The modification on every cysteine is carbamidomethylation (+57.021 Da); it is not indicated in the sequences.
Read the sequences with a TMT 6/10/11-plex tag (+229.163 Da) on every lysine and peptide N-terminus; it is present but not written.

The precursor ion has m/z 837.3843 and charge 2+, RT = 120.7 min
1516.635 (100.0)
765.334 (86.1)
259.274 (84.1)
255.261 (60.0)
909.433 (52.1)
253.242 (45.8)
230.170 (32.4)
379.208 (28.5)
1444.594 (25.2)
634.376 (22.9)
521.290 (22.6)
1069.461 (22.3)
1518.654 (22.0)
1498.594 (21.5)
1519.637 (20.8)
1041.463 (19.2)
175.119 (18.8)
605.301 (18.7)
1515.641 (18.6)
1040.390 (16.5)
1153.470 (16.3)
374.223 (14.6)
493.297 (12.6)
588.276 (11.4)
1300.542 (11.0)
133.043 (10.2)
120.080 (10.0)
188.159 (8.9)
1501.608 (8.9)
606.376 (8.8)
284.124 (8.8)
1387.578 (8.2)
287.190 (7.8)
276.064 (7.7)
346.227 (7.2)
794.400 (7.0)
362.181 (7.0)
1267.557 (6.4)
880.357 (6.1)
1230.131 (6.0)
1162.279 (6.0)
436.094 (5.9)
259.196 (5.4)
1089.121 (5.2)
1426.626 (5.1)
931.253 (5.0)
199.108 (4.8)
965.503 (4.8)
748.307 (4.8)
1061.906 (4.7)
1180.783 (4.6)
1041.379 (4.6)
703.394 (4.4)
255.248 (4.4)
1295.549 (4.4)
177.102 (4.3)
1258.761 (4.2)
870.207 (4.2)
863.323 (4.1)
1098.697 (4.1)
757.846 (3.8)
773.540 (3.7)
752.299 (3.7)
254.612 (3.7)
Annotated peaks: y1 +R 175.119 | y3 +GF 379.208 | y5 +PE 605.301 | y6 +C 765.334 | y7 +D 880.357 | y8 +C 1040.390 | y9 +I 1153.470 | y10 +F 1300.542 | y11 +S 1387.578 | b1 +G 287.190 | b2 +S 374.223 | b3 +F 521.290 | b4 +I 634.376 | b5 +C 794.400 | b6 +D 909.433 | b7 +C 1069.461 | b9 +PE 1295.549 | y3-NH3 362.181 | y5-NH3 588.276 | y6-NH3 748.307 | y7-NH3 863.323 | a1 259.196 | a2 346.227 | a3 493.297 | a4 606.376 | a7 1041.463 | a9 1267.557 | internal-CD 276.064 | internal-PEG 284.124 | internal-CDC 436.094 | Imm-F 120.080 | Imm-C(cam) 133.043 | cleaved tag 230.170
Assignment: GSFICDCPEGFR [near certain]
Modified residues: only the fixed ones | Calculated mass: 1672.7541 Da | Bonds covered: 9 of 11 | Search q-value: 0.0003 | Measured neutral mass: 1672.754 Da | Order not shown by the fragments: P8-E9, G10-F11

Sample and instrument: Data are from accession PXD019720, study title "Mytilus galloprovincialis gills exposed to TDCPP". Sample source (organism): Mytilus galloprovincialis. Cleavage enzyme: trypsin. The instrument in this experiment was LTQ Orbitrap Elite.